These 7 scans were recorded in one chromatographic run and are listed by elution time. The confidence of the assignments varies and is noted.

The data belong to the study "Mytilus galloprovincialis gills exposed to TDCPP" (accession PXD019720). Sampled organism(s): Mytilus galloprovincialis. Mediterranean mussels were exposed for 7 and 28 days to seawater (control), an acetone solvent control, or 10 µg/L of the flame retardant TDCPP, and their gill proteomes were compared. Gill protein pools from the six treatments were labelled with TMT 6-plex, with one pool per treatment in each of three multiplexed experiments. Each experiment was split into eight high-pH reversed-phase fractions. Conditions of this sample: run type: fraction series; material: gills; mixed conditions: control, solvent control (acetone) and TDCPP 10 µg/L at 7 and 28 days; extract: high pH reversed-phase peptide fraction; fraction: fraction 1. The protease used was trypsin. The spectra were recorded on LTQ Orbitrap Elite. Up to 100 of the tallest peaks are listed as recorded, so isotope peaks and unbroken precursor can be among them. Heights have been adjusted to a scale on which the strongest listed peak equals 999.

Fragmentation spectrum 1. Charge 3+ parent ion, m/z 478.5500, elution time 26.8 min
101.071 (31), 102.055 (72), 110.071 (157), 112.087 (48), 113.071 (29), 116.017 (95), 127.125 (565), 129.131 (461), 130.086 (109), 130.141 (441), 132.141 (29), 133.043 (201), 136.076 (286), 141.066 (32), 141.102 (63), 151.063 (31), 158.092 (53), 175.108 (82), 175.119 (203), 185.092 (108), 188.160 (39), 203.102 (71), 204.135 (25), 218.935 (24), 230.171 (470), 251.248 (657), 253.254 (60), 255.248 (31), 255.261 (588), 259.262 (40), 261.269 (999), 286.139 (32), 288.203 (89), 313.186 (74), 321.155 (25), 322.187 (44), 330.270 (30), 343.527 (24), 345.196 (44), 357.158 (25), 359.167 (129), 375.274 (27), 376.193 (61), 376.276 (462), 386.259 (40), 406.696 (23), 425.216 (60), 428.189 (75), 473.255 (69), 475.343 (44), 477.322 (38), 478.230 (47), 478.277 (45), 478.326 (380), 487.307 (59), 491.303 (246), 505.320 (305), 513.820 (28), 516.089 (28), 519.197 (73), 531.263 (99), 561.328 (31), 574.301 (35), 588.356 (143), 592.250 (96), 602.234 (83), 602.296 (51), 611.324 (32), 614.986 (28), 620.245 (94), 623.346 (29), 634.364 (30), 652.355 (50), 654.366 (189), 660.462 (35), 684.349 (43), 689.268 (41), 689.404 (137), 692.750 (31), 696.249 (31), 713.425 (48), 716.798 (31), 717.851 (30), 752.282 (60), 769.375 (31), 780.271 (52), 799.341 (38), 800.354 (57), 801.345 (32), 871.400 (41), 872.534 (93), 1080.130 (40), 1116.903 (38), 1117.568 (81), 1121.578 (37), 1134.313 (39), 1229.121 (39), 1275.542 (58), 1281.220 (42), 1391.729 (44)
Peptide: RSDC[Carbamidomethyl]TC[Carbamidomethyl]YDK[TMT6plex]
Chance of being right: 0.99
Could also be: none close
Precursor error: +0.3 ppm
Matched intensity: 36%
Order not shown by the fragments: R1-D3
Annotation:
immonium R-NH3: 112.087
reporter ion: 127.125
reporter ion: 129.131
reporter ion: 130.141
immonium C(cam): 133.043
immonium Y: 136.076
whole tag: 230.171
b3: 359.167
y1: 376.276
y2: 491.303
b4: 519.197
a5: 592.250
b5-H2O: 602.234
b5: 620.245
y3: 654.366
a6: 752.282
b6: 780.271

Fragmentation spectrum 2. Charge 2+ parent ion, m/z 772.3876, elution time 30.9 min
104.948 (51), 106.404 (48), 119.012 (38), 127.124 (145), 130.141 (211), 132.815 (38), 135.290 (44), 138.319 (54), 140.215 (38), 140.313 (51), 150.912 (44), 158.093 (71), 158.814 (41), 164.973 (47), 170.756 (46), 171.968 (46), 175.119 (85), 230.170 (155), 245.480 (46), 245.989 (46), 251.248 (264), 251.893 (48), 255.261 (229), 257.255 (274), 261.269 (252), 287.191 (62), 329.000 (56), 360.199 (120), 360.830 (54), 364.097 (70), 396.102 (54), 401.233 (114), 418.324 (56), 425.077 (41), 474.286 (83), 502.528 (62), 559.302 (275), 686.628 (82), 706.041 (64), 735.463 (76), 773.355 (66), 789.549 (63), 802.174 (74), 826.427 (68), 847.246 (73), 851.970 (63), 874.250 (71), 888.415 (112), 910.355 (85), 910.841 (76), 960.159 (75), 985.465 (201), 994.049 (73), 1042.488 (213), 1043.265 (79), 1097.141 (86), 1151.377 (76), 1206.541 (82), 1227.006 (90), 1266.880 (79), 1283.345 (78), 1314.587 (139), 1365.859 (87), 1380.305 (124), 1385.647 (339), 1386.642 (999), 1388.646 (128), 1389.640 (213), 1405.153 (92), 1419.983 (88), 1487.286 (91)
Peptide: [TMT6plex]-GNTGPP[Oxidation]GATGEAGGR
Chance of being right: 0.70
Could also be: anything else (0.30)
Annotation:
reporter ion: 127.124
reporter ion: 130.141
y1-NH3: 158.093
y1: 175.119
whole tag: 230.170
b1: 287.191
y4: 360.199
b2: 401.233
a3: 474.286
b4: 559.302
b7: 826.427
y10: 888.415
y11: 985.465
y12: 1042.488

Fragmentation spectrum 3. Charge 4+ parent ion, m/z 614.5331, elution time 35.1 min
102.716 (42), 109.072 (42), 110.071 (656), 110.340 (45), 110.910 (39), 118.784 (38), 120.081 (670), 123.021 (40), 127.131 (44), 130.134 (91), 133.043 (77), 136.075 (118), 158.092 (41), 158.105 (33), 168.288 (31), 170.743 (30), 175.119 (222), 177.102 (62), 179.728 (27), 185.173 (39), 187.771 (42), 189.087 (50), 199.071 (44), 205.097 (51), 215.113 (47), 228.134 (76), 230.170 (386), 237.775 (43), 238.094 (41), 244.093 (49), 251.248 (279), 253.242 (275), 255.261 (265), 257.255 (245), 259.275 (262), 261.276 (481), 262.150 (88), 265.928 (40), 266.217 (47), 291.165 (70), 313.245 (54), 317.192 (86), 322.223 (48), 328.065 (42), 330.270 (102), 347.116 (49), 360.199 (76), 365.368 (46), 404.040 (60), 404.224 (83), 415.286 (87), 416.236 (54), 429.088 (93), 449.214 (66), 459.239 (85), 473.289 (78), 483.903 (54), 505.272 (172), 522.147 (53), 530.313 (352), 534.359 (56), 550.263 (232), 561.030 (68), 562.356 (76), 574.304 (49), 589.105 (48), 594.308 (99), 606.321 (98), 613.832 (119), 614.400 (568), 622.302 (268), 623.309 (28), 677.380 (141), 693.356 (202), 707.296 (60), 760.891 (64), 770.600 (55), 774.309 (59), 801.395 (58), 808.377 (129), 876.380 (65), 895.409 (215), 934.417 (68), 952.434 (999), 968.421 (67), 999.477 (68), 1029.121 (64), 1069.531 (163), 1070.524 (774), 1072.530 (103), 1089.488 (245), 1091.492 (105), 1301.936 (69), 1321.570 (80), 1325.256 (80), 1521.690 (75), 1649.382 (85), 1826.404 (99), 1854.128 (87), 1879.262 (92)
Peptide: FGK[TMT6plex]DNTENAC[Carbamidomethyl]HGSDSTTSAAR
Chance of being right: 0.99
Could also be: none close
Precursor error: +0.0 ppm
Matched intensity: 40%
Order not shown by the fragments: F1-G2, N5-C10
Annotation:
immonium H: 110.071
immonium F: 120.081
reporter ion: 127.131
reporter ion: 130.134
immonium C(cam): 133.043
y1-NH3: 158.092
y1: 175.119
a2: 177.102
b2: 205.097
whole tag: 230.170
y3: 317.192
internal-GSDS: 347.116
y4: 404.224
y5: 505.272
internal-GK[TMT6plex]D: 530.313
a3: 534.359
b3: 562.356
y6: 606.321
b4: 677.380
y7: 693.356
y8: 808.377
y9: 895.409
y10-H2O: 934.417
y10: 952.434
y11: 1089.488

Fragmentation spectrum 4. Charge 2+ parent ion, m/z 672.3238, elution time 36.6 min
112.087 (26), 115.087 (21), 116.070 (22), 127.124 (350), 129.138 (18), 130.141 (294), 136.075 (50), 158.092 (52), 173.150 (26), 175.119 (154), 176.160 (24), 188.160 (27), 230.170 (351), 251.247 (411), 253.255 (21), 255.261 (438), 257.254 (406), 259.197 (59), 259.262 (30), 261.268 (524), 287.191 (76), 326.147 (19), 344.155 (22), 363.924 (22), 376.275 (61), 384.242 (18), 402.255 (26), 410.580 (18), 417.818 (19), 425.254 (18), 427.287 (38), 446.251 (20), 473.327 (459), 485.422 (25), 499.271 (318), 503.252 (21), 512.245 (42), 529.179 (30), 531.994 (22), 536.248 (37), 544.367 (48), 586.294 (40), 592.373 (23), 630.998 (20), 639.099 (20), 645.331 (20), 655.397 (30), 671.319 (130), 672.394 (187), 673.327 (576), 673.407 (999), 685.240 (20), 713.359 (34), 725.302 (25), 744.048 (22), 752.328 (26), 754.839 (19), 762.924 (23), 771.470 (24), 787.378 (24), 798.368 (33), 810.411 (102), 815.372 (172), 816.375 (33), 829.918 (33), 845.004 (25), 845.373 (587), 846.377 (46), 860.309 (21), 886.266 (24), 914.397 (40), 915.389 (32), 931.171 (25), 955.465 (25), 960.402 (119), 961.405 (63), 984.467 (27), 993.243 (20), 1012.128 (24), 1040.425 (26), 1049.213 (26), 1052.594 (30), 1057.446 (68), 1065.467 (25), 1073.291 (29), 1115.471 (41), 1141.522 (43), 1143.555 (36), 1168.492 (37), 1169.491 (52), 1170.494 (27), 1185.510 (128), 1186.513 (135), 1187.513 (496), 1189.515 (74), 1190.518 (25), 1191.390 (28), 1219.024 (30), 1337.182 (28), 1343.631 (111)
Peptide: [TMT6plex]-GPN[Deamidated]GDSGPAGER
Chance of being right: 0.99
Could also be: none close
Precursor error: +1.1 ppm
Matched intensity: 31%
Order not shown by the fragments: G4-S6, P8-E11
Annotation:
immonium R-NH3: 112.087
reporter ion: 127.124
reporter ion: 129.138
reporter ion: 130.141
y1-NH3: 158.092
y1: 175.119
whole tag: 230.170
a1: 259.197
b1: 287.191
y3-NH3: 344.155
b2: 384.242
b3: 499.271
y5-NH3: 512.245
y6: 586.294
a7: 787.378
b7: 815.372
b7 iso1: 816.375
y9: 845.373
y9 iso1: 846.377
y10: 960.402
y10 iso1: 961.405
y11-NH3: 1040.425
y11: 1057.446
precursor: 1343.631

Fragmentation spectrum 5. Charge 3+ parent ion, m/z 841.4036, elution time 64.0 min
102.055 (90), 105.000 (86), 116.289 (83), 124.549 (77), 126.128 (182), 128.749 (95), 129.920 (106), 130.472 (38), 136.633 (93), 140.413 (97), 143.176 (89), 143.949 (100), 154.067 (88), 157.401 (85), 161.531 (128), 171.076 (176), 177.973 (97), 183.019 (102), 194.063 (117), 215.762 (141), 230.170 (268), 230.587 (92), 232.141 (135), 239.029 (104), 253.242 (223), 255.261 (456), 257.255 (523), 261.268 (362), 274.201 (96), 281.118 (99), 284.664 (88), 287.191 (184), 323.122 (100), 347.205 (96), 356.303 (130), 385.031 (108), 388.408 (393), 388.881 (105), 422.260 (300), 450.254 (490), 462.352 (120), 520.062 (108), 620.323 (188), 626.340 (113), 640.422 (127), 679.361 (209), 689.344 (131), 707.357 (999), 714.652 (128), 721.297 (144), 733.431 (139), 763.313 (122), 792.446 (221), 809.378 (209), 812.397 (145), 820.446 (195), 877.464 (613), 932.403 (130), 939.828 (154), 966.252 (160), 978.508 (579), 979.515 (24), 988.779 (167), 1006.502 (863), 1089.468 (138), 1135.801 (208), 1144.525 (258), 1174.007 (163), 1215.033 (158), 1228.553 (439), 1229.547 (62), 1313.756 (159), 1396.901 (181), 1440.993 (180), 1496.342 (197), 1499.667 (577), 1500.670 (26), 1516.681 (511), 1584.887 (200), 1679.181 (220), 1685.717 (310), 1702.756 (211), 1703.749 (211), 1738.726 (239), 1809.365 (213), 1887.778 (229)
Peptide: [TMT6plex]-GYP[Oxidation]GSIGEP[Oxidation]GTTGEEGETGPRGR
Chance of being right: 0.40
Could also be: anything else (0.60)
Annotation:
immonium E: 102.055
reporter ion: 126.128
whole tag: 230.170
y2: 232.141
b1: 287.191
a2: 422.260
b2: 450.254
b4: 620.323
y6-NH3: 626.340
a5: 679.361
b5-H2O: 689.344
b5: 707.357
a6: 792.446
y8-NH3: 812.397
b6: 820.446
b7: 877.464
a8: 978.508
a8 iso1: 979.515
b8: 1006.502
y11: 1144.525
y12-NH3: 1228.553
y12-NH3 iso1: 1229.547
y15-NH3: 1499.667
y15-NH3 iso1: 1500.670
y15: 1516.681
y17-NH3: 1685.717
y17: 1702.756
y17 iso1: 1703.749

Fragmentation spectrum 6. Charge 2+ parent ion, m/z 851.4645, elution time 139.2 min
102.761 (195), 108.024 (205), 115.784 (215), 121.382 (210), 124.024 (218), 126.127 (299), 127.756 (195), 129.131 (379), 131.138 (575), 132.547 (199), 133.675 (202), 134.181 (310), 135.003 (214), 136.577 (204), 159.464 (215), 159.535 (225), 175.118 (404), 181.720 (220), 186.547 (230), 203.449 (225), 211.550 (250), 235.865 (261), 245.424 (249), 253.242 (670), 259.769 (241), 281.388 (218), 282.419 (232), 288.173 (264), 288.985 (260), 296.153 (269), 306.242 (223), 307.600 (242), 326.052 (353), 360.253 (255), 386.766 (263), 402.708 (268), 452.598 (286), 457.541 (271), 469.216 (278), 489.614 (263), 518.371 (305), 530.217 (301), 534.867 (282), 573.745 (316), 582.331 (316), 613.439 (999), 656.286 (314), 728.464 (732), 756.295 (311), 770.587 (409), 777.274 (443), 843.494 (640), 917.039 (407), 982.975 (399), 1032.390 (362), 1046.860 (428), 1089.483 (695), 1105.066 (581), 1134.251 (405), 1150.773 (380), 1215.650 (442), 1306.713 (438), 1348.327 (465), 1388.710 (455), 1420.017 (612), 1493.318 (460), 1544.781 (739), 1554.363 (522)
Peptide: [TMT6plex]-EQGVTDN[Deamidated]DVLLLR
Chance of being right: 0.70
Could also be: anything else (0.30)
Annotation:
reporter ion: 126.127
reporter ion: 129.131
reporter ion: 131.138
y1: 175.118
y5: 613.439
y6: 728.464
y7: 843.494
b8: 1089.483
y11: 1215.650

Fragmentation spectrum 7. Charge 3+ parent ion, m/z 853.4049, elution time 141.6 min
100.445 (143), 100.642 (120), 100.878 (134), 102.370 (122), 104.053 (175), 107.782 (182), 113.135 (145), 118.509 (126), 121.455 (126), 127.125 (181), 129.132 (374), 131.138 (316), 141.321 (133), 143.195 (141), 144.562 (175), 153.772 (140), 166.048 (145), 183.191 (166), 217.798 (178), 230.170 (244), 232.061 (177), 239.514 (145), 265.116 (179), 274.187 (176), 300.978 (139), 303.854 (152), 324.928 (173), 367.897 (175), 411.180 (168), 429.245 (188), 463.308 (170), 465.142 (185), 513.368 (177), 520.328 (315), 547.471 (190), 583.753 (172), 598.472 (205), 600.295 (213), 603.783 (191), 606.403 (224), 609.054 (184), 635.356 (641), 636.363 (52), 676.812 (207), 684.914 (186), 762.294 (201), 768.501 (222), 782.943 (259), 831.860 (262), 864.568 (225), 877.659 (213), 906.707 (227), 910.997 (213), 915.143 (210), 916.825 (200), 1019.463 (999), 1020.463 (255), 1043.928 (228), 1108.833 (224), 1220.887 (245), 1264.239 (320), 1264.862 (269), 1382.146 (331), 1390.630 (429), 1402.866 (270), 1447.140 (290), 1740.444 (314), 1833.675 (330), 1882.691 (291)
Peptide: [TMT6plex]-C[Carbamidomethyl]VETGEGGLEEMSDSLN[Deamidated]GSK[TMT6plex]
Chance of being right: 0.30
Could also be: anything else (0.70)
Annotation:
immonium M: 104.053
reporter ion: 127.125
reporter ion: 129.132
reporter ion: 131.138
whole tag: 230.170
y2: 463.308
y3: 520.328
b3-H2O: 600.295
y4: 635.356
y4 iso1: 636.363
b8: 1019.463
b8 iso1: 1020.463
b11: 1390.630